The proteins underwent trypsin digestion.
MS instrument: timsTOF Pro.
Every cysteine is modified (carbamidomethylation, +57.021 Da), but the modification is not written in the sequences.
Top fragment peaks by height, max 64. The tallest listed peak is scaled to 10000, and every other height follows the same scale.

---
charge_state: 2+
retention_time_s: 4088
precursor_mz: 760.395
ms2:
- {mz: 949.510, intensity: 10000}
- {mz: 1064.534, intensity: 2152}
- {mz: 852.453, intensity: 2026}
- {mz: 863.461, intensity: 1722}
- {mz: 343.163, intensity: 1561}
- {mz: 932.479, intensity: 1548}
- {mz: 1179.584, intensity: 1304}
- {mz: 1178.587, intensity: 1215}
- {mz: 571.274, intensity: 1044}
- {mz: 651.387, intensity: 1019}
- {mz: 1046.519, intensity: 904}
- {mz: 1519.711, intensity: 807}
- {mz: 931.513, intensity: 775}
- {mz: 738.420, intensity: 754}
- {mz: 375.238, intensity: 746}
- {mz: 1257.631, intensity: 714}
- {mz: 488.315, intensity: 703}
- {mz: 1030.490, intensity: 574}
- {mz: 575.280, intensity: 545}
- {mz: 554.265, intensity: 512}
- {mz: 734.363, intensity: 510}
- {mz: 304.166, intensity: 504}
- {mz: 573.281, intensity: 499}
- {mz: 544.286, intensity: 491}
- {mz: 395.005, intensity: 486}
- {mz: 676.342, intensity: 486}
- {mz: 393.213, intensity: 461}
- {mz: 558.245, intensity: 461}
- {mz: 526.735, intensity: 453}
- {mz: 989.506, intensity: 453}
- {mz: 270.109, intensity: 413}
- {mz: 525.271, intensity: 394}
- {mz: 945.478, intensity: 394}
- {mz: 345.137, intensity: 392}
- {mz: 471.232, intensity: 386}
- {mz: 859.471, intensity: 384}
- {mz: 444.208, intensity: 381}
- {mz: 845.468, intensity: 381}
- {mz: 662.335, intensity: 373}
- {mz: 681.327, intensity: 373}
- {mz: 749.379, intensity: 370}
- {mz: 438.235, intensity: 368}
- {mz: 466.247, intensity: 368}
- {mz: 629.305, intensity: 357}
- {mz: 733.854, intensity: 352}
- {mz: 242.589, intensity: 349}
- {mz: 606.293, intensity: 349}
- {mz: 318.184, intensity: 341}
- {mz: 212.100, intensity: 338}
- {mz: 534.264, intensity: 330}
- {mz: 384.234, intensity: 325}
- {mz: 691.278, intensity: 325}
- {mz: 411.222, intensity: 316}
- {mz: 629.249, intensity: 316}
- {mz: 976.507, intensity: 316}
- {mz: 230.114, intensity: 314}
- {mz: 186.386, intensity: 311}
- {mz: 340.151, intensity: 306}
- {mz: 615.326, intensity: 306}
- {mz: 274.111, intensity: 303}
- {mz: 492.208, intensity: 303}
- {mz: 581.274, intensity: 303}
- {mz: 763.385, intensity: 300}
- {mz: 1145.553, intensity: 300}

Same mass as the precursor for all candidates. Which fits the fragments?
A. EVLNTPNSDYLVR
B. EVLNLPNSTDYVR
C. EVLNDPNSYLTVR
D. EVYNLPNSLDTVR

Choose C, EVLNDPNSYLTVR. Matches (b and y ions) = 2 for A, 2 for B, 10 for C and 2 for D.

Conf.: 0.99
Labelled peaks: y8 (949.510); y9 (1064.534); y7 (852.453); internal-LND (343.163); y8-NH3 (932.479); y10 isotope (1179.584); y10 (1178.587); b5 (571.274); y5 (651.387); y9-H2O (1046.519); y8-H2O (931.513); y6 (738.420); y3 (375.238); y4 (488.315); b4-H2O (438.235); y8-H2O(2+) (466.247); y10-NH3(2+) (581.274); b10 (1145.553)